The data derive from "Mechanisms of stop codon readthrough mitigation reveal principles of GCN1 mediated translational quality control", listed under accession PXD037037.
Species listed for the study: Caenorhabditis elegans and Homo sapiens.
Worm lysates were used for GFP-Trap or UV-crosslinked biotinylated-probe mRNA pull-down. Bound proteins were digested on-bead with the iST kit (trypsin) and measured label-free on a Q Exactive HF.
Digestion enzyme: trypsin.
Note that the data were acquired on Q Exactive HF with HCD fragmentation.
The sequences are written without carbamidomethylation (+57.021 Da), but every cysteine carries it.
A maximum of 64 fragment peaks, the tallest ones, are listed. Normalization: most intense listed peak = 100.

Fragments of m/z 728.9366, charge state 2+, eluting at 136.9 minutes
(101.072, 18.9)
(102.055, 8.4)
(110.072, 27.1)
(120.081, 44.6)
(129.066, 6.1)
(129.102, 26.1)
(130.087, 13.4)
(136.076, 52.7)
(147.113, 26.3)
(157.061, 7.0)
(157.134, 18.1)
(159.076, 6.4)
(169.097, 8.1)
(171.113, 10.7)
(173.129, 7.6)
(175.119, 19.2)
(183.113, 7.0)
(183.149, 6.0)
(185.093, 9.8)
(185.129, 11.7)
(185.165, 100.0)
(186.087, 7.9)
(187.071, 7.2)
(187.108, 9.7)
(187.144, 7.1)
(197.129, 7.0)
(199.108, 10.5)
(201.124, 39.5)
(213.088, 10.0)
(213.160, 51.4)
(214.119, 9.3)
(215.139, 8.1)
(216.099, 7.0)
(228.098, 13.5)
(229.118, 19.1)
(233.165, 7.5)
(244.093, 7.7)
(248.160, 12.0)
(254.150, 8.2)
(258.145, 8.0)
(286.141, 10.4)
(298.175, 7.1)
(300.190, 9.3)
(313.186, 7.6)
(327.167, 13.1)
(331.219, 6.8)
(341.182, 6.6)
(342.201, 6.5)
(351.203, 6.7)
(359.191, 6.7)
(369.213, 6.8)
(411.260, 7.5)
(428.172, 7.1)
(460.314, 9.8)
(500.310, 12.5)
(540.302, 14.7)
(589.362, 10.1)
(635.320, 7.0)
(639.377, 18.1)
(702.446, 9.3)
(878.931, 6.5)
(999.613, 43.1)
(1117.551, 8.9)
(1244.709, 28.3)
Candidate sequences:
- IVSSAPTVLEVITK (prob. 99%)
Modifications: none
Theoretical neutral mass: 1455.8548 Da
Cleavages seen: 8 of 13
Observed mass: 1455.859 Da
Fragment assignments:
y1+	147.113
y2+	248.160
y4+	460.314
y5+	589.362
y6+	702.446
y9+	999.613
y9++	500.310
y12+	1244.709
b2+	213.160
b3+	300.190
y1-H2O+	129.102
y1-NH3+	130.087
b4-H2O+	369.213
a2+	185.165
internal PTV	298.175
internal VLE	342.201
internal PTVL	411.260
internal PTVLE	540.302
imm. E	102.055